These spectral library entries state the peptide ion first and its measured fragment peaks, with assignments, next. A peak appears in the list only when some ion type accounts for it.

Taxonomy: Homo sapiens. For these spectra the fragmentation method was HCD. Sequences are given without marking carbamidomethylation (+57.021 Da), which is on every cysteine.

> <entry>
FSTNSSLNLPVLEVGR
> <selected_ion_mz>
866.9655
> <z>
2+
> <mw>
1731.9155
- 120.081 15 "F immonium"
- 169.134 2 "internal-PV-CO"
- 175.119 5 "y1+"
- 185.165 3 "internal-VL-CO"
- 197.129 2 "internal-PV"
- 200.139 2 "internal-LN-CO"
- 201.123 3 "internal-SL"
- 202.083 3 "internal-NS"
- 207.113 7 "a2+"
- 213.160 2 "internal-VL"
- 216.098 7 "internal-TN"
- 217.097 6 "b2-H2O+"
- 228.135 3 "internal-LN"
- 229.118 2 "internal-EV"
- 232.140 9 "y2+"
- 235.107 7 "b2+"
- 271.105 2 "internal-NSS-H2O"
- 285.120 3 "internal-STN-H2O"
- 289.116 2 "internal-NSS"
- 303.130 5 "internal-STN"
- 310.213 2 "internal-LPV"
- 315.166 2 "internal-SLN"
- 318.145 7 "b3-H2O+"
- 331.208 14 "y3+"
- 342.203 2 "internal-VLE"
- 390.162 4 "internal-STNS"
- 432.187 3 "b4-H2O+"
- 439.253 5 "internal-PVLE"
- 450.198 3 "b4+"
- 460.251 11 "y4+"
- 519.219 2 "b5-H2O+"
- 537.230 2 "b5+"
- 538.322 2 "internal-PVLEV"
- 573.335 9 "y5+"
- 672.405 5 "y6+"
- 719.328 2 "b7-H2O+"
- 751.443 2 "y7-H2O+"
- 752.432 4 "y7-NH3+"
- 769.456 100 "y7+"
- 834.355 2 "b8-NH3+"
- 882.540 23 "y8+"
- 964.466 2 "b9+"
- 979.554 3 "y9-NH3+"
- 996.583 42 "y9+"
- 1109.666 26 "y10+"
- 1196.699 32 "y11+"
- 1283.731 23 "y12+"
- 1397.776 12 "y13+"
- 1498.822 4 "y14+"
Est. probability: 99%